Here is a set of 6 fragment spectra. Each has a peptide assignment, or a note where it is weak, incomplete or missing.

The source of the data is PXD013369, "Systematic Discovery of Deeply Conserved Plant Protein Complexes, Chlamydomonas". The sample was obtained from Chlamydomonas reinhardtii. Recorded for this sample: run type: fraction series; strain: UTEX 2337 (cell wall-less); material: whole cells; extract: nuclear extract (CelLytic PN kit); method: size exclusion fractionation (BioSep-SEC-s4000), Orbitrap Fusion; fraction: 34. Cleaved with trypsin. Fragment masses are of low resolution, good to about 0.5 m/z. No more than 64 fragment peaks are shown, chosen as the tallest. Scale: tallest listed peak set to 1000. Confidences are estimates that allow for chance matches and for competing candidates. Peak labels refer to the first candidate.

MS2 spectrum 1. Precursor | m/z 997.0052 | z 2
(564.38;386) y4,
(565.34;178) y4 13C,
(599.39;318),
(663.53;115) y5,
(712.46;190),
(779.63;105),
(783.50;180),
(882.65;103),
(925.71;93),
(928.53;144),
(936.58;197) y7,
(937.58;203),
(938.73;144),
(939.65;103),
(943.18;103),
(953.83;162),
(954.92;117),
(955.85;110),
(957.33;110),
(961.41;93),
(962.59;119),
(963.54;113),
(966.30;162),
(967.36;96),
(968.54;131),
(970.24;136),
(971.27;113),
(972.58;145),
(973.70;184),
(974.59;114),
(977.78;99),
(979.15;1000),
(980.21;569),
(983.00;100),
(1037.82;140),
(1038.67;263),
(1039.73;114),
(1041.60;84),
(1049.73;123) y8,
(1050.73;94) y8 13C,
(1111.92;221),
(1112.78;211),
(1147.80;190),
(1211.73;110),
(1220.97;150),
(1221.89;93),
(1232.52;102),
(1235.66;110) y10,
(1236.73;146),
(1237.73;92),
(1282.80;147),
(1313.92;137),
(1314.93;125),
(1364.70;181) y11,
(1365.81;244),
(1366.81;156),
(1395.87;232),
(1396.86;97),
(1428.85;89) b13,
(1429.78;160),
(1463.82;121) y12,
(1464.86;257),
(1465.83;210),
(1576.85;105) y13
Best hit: TEGQIVEDALC(+57.02)LVFLER isolated at M+1
How sure: 0.99
Matched intensity: 16%
Bond coverage: 8 of 16

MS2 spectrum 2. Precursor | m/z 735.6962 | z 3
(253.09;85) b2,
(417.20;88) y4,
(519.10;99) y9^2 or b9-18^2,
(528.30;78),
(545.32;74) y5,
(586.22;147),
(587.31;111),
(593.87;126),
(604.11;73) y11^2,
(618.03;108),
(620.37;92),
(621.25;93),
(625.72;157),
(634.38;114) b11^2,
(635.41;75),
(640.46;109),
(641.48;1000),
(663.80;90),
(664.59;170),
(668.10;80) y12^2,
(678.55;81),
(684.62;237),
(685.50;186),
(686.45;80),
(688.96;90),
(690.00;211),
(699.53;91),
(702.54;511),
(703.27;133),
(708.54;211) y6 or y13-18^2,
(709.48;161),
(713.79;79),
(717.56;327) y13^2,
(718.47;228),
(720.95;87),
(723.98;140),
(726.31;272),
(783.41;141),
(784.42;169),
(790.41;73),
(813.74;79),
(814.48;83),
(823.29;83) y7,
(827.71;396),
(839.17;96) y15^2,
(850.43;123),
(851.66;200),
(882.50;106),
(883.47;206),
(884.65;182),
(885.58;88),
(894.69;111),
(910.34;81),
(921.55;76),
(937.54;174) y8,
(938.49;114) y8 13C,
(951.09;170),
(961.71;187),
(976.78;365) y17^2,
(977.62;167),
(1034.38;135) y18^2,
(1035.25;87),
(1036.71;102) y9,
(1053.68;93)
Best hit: HDFQKDVQGLVNDYKANGR isolated at M+1
How sure: 0.99
Matched intensity: 22%
Bond coverage: 11 of 18

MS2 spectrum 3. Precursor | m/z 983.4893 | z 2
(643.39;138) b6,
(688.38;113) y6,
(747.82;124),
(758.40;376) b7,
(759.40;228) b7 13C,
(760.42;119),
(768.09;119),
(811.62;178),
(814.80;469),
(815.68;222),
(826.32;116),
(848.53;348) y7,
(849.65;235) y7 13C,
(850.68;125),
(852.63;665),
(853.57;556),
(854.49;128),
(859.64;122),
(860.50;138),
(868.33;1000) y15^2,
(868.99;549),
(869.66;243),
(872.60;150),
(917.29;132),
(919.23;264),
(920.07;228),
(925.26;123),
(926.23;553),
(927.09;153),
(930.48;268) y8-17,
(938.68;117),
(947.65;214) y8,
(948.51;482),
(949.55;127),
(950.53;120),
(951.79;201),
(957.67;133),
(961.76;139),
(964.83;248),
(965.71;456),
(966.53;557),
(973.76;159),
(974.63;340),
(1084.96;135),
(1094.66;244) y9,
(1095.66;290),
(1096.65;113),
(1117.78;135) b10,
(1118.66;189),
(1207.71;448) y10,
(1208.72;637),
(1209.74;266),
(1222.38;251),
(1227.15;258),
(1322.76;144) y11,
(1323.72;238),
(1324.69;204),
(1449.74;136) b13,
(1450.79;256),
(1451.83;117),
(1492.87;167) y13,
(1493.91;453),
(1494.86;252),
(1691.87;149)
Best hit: DDNKGLDLFVC(+57.02)GDQIKK isolated at M+1
How sure: 0.90
Matched intensity: 25%
Bond coverage: 9 of 16

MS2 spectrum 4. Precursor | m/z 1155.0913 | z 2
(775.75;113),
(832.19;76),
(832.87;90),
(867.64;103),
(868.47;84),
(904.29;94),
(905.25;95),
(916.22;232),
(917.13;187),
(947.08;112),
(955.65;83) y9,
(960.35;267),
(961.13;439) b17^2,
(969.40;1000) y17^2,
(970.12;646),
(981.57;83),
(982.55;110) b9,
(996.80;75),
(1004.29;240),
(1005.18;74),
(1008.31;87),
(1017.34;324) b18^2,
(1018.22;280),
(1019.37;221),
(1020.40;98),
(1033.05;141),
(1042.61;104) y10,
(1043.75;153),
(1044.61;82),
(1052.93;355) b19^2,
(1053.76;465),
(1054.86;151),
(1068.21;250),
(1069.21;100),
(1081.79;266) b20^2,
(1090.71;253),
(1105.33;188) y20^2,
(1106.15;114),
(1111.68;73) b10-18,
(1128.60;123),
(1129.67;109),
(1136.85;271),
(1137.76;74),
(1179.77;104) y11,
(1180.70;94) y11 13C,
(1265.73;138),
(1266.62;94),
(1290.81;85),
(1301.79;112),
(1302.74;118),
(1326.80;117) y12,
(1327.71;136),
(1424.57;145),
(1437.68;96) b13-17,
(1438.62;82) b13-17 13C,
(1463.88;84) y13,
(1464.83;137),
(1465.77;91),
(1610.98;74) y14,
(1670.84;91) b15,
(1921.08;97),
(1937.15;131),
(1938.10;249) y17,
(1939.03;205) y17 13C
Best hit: VTAVPTQ(+0.98)FHFHSTSEHLLAGK isolated at M+1
How sure: 0.80
Next best: VTAVPTQFHFHSTSEHLLAGK isolated at M+2, 0.10
Either deamidation, or the instrument picked a heavier isotope.

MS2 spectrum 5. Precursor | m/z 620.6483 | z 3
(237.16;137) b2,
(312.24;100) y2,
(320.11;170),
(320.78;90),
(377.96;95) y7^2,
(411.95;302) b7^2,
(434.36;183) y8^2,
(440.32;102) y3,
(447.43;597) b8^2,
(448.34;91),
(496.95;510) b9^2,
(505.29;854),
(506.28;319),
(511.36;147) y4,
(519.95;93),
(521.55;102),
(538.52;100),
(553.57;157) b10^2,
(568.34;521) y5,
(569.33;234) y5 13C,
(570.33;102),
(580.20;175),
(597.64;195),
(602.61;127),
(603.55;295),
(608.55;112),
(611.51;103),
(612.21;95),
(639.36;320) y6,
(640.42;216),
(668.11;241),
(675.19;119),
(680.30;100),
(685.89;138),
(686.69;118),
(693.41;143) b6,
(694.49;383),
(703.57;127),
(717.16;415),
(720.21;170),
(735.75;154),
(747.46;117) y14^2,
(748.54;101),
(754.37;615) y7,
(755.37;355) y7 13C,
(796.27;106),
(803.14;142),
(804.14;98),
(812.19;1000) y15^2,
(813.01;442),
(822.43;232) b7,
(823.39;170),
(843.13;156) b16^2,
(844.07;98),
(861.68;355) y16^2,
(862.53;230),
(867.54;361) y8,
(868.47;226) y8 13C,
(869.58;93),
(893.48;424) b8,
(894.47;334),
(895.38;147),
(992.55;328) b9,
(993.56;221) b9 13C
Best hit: HVEDVLEAVLDAGAQHR isolated at M+1
How sure: 0.99
Matched intensity: 53%
Bond coverage: 14 of 16

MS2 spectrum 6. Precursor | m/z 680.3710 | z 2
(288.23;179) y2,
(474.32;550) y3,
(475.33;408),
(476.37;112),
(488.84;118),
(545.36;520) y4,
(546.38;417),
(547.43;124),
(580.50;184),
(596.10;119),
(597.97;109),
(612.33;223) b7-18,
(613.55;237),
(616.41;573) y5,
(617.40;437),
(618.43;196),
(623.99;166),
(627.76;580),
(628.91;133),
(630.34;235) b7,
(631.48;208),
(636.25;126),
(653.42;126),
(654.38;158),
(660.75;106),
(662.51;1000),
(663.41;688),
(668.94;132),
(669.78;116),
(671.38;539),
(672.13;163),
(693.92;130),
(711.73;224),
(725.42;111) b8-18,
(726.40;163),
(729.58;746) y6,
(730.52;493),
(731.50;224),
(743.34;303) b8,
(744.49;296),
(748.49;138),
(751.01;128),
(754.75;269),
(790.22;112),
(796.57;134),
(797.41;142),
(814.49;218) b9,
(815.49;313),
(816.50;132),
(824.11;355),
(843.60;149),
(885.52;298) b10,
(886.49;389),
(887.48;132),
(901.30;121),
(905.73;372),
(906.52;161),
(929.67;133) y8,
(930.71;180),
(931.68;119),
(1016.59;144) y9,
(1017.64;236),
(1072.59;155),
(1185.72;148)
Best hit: AEAASSLLAAWLR isolated at M+1
How sure: 0.99
Matched intensity: 26%
Bond coverage: 7 of 12